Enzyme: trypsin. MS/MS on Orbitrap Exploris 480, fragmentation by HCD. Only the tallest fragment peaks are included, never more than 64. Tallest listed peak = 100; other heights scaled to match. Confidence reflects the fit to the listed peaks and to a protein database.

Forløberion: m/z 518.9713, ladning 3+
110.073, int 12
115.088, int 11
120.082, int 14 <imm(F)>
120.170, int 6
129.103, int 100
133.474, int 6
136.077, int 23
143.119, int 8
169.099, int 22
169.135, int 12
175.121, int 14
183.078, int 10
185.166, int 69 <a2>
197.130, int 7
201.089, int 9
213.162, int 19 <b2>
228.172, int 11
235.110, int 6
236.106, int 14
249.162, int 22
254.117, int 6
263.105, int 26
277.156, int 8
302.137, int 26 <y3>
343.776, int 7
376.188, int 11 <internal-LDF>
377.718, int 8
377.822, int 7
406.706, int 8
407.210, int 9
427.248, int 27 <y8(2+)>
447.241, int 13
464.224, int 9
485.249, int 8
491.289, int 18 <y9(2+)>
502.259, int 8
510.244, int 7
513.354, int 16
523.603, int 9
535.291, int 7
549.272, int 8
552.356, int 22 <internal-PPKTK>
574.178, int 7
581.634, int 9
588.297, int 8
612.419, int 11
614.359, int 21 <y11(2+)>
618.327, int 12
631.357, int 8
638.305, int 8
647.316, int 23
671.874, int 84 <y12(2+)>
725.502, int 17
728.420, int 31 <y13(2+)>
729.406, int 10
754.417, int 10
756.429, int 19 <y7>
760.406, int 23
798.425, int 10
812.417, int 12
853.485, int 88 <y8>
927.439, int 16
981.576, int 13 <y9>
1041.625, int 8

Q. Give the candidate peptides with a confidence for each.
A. VLDFVKPPKTKPGE
ID confidence: high
Other contenders: -

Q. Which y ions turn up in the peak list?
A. y3, y7, y8, y9, y11, y12 and y13.

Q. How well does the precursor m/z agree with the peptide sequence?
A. A theoretical m/z of 518.9679 puts the error at +6.6 ppm.

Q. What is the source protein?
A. (Fe-S)-binding protein (C3Y92_06685, A0A4P6HIP3, Solidesulfovibrio carbinolicus), residues 156 to 169.